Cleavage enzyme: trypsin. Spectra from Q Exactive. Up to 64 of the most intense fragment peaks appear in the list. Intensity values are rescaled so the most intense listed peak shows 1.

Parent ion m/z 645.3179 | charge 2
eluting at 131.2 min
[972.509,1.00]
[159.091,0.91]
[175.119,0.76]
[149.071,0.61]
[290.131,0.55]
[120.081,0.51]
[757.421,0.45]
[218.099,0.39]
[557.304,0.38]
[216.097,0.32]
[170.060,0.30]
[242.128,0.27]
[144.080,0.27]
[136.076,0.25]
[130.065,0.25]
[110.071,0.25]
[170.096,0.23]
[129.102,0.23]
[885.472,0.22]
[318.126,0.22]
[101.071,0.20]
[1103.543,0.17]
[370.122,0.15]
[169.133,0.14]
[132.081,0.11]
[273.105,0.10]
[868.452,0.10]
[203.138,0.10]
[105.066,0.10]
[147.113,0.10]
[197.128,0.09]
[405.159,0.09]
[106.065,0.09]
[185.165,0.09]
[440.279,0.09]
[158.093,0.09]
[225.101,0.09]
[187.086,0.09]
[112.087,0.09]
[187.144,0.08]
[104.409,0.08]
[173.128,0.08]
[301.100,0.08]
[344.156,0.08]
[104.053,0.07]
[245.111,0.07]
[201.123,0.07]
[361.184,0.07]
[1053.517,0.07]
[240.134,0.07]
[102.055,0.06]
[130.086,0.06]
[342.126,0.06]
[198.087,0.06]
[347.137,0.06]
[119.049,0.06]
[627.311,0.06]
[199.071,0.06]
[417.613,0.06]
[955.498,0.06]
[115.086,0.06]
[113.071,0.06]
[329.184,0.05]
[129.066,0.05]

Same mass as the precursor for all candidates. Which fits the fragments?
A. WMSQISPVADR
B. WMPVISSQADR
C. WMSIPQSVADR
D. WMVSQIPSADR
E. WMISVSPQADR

Option A. b and y ions matched in the spectrum: 9 for A, 5 for B, 7 for C, 5 for D and 5 for E.

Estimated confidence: very high, 99%
Peaks accounted for:
y9 972.509
Imm-W 159.091
y1 175.119
a2 290.131
y7 757.421
y5 557.304
int(SQ) 216.097
y8 885.472
b2 318.126
Imm-Q 101.071
y10 1103.543
int(PV-CO) 169.133
y8-NH3 868.452
int(PV) 197.128
b3 405.159
y1-NH3 158.093
Imm-R-NH3 112.087
int(IS-CO) 173.128
y3-NH3 344.156
Imm-M 104.053
int(IS) 201.123
y3 361.184
int(SQ-H2O) 198.087
int(MSQ) 347.137
y6-NH3 627.311
int(SQI) 329.184